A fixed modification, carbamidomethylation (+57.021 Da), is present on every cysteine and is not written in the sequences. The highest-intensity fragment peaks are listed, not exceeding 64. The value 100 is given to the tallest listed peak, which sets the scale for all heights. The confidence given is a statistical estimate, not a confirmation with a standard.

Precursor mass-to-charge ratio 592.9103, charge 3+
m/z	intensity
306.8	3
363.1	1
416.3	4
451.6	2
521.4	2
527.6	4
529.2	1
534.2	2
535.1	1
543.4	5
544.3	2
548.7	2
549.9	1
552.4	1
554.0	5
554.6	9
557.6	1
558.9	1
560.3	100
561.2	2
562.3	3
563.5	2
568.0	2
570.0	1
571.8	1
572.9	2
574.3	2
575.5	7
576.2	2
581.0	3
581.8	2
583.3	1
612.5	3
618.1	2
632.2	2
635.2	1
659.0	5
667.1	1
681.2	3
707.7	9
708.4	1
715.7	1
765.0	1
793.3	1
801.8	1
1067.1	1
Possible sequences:
#1 FTNPS(ph)PCNS(ph)PVLQR: near certain, 99%
Intensity explained: 58% | Bond coverage: 3 of 13 | Measured neutral mass: 1775.709 Da | Residues whose order the peaks leave open: F1-N3, P4-S9, P10-V11, L12-R14
Ions assigned:
560.3: precursor-H3PO4^3+
707.7: y11^2+
416.3: y3
306.8: y5^2+
612.5: y5
534.2: b9-H3PO4^2+
574.3: b9-H2O^2+

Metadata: The sample originates from Arabidopsis thaliana. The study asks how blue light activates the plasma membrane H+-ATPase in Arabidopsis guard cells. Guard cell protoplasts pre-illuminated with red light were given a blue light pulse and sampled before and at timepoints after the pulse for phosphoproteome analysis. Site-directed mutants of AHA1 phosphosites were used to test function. The digest was prepared with trypsin. Instrument used: LTQ Orbitrap. Expect fragment mass errors of up to 0.5 m/z.